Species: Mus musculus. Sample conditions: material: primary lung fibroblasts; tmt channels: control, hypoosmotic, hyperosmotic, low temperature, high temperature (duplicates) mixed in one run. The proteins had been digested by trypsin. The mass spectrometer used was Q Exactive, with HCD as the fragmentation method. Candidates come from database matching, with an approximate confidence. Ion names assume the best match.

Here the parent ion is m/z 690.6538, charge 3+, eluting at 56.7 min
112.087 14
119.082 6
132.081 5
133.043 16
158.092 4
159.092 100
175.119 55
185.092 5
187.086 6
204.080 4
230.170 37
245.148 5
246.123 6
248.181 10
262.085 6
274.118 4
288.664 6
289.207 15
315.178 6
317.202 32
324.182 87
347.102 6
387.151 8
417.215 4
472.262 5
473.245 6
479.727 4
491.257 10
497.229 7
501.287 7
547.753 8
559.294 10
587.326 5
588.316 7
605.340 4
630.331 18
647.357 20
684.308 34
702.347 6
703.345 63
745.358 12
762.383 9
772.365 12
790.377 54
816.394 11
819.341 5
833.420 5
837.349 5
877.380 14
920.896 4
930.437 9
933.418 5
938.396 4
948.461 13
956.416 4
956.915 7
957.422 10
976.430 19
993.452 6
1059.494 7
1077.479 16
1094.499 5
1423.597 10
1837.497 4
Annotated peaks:
immonium R-NH3 112.087
immonium C(cam) 133.043
y1-NH3 158.092
immonium W 159.092
y1 175.119
PS internal 185.092
cleaved tag 230.170
y4^2+ 245.148
SW-CO internal 246.123
TC(cam) internal 262.085
SW internal 274.118
y5^2+ 288.664
a1 289.207
y6-H2O^2+ 315.178
b1 317.202
y6^2+ 324.182
C(cam)AD internal 347.102
PSSD internal 387.151
y8^2+ 417.215
y4-NH3 472.262
y9^2+ 497.229
b3 501.287
y10^2+ 547.753
y5-NH3 559.294
b4 588.316
y6-NH3 630.331
y6 647.357
y12^2+ 684.308
b5 703.345
y7-NH3 745.358
y7 762.383
b6-H2O 772.365
b6 790.377
y8-NH3 816.394
y8 833.420
y16^2+ 877.380
y9-NH3 976.430
y9 993.452
b8-H2O 1059.494
y10-NH3 1077.479
y10 1094.499
b11 1423.597
Best match: (tmt)-SPSSDSWTC(cam)ADASTGRR (prob. 99%)
Modifications: a TMT 6/10/11-plex tag on the N-terminus and carbamidomethylation on C9 | Molecular formula: C80[13C]4H133N26[15N]O32S | Calculated monoisotopic mass: 2068.9435 Da | Explained intensity: 85% | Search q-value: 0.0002 | Species: Mus musculus | Order not fixed by the main ion series: P2-S3, T14-R16